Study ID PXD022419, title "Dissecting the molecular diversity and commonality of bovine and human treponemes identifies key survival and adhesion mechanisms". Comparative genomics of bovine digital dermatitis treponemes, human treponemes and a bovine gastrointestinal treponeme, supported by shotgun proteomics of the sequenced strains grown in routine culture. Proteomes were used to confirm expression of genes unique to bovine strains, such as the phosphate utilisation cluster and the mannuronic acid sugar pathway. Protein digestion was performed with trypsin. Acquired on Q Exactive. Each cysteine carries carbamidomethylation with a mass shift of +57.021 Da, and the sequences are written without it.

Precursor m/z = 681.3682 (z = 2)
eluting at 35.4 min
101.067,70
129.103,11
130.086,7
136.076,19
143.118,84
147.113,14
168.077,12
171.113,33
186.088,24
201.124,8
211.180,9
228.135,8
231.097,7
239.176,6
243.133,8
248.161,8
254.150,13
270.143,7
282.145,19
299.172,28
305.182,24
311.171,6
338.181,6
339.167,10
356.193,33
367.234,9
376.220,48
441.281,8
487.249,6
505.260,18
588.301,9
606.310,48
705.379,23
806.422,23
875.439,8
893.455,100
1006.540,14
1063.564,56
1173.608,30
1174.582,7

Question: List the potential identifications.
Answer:
1. GLQGISTVTEAGTK | 99%

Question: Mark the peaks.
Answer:
147.113: y1
248.161: y2
305.182: y3
376.220: y4
505.260: y5
606.310: y6
705.379: y7
806.422: y8
893.455: y9
1006.540: y10
1063.564: y11
171.113: b2
299.172: b3
356.193: b4
129.103: y1-H2O
130.086: y1-NH3
487.249: y5-H2O
588.301: y6-H2O
1173.608: y12-H2O
282.145: b3-NH3
338.181: b4-H2O
339.167: b4-NH3
143.118: a2
186.088: int QG
201.124: int IS
231.097: int TE

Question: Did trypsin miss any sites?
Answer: The peptide contains none.

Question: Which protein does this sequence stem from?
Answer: Zinc ABC transporter periplasmic zinc-binding protein (troA, S6A9A4, Treponema pedis), residues 220 to 233.